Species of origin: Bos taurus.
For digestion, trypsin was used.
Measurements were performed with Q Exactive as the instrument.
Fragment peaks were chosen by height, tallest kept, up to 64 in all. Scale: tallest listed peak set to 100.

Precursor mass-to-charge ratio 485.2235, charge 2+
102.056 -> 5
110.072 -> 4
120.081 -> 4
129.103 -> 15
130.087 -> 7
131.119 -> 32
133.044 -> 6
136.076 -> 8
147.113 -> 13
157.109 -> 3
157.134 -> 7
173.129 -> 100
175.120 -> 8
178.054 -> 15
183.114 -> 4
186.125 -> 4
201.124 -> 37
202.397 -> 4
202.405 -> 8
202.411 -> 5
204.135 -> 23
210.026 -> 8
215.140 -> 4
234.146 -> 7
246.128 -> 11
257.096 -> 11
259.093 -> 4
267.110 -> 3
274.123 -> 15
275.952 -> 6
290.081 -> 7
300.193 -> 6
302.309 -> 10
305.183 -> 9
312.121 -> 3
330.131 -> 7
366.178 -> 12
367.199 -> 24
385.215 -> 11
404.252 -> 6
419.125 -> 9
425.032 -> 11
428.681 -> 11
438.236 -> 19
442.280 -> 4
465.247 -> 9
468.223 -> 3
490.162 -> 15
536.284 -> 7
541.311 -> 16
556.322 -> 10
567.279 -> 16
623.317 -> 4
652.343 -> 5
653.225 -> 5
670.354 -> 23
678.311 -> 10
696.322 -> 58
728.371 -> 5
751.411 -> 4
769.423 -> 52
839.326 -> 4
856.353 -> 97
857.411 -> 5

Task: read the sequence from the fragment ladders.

From precursor m/z 485.2235 and charge 2+, the neutral mass comes to 968.432 Da.

From the C-terminus, the y series, with water plus one proton (19.018) as its origin:
y1 147.113: +128.095 = K
y2 204.135: +57.022 = G
y3 367.199: +163.064 = Y
y4 438.236: +71.037 = A
y5 567.279: +129.043 = E
y6 696.322: +129.043 = E
y7 856.353: +160.031 = C(+57.02)
MH+ - last y ion: 113.09 = L/I

The matching peptide is IC[Carbamidomethyl]EEAYGK; 968.427 Da is its calculated mass. Telling L from I takes more than these masses.

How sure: very strong, 99%
Identified fragments: {"y1+ +K": 147.11, "y2+ +G": 204.14, "y3+ +Y": 367.20, "y4+ +A": 438.24, "y5+ +E": 567.28, "y6+ +E": 696.32, "y7+ +C[Carbamidomethyl]": 856.35, "y7++": 428.68, "b2+ +IC[Carbamidomethyl]": 274.12, "y1-H2O+": 129.10, "y1-NH3+": 130.09, "y2-H2O+": 186.13, "y6-H2O+": 678.31, "y7-NH3+": 839.33, "a2+": 246.13, "int(EEA-H2O)": 312.12, "int(EEA)": 330.13, "int(C[Carbamidomethyl]EE)": 419.13, "int(C[Carbamidomethyl]EEA)": 490.16, "Imm-E": 102.06, "Imm-C(cam)": 133.04, "Imm-Y": 136.08}